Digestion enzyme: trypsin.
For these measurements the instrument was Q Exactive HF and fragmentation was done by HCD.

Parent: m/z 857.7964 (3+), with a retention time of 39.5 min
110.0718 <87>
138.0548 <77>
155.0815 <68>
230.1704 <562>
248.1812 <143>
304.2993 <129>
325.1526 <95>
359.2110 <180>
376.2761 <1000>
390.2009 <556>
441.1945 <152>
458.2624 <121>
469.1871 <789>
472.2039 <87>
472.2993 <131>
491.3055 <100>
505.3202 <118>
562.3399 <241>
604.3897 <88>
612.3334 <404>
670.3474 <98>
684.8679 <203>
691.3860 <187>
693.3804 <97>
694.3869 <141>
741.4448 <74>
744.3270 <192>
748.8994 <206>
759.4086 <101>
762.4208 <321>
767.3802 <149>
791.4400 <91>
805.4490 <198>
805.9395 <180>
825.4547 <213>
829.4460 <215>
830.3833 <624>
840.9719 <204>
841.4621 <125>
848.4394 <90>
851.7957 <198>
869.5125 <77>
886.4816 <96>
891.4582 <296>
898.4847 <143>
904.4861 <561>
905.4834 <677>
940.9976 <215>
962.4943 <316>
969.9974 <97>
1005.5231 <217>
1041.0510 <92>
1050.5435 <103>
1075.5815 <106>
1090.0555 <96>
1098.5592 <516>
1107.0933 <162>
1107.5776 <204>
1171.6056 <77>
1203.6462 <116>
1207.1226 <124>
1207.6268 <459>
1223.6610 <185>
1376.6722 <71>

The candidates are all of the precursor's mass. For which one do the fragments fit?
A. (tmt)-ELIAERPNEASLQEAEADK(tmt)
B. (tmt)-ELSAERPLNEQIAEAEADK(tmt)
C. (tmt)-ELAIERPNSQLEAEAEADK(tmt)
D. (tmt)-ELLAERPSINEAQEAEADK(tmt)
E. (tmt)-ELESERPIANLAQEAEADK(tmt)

Answer: B ((tmt)-ELSAERPLNEQIAEAEADK(tmt)). Matched fragment ions of the b and y series: 17 for A, 24 for B, 19 for C, 17 for D and 18 for E.

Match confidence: 0.99
Marked peaks:
* 230.1704 = whole tag
* 359.2110 = b1
* 376.2761 = y1
* 458.2624 = b6++
* 472.2993 = b2
* 491.3055 = y2
* 562.3399 = y3
* 684.8679 = b10++
* 691.3860 = y4
* 748.8994 = b11++
* 759.4086 = b5
* 762.4208 = y5
* 805.4490 = b12++
* 840.9719 = b13++
* 851.7957 = precursor-H2O+++
* 891.4582 = y6
* 898.4847 = b6-NH3
* 905.4834 = b14++
* 940.9976 = b15++
* 962.4943 = y7
* 1005.5231 = b16++
* 1041.0510 = b17++
* 1050.5435 = y17++
* 1075.5815 = y8
* 1090.0555 = b18-NH3++
* 1098.5592 = b18++
* 1107.0933 = y18++
* 1203.6462 = y9
Probably co-isolated: (tmt)-EITTTEPGSTEIGVSDQLDPQEGAHVEK(tmt) (4+, m/z 857.19): y2 505.3202, y3 604.3897, y4 741.4448, b6 904.4861, y9 1223.6610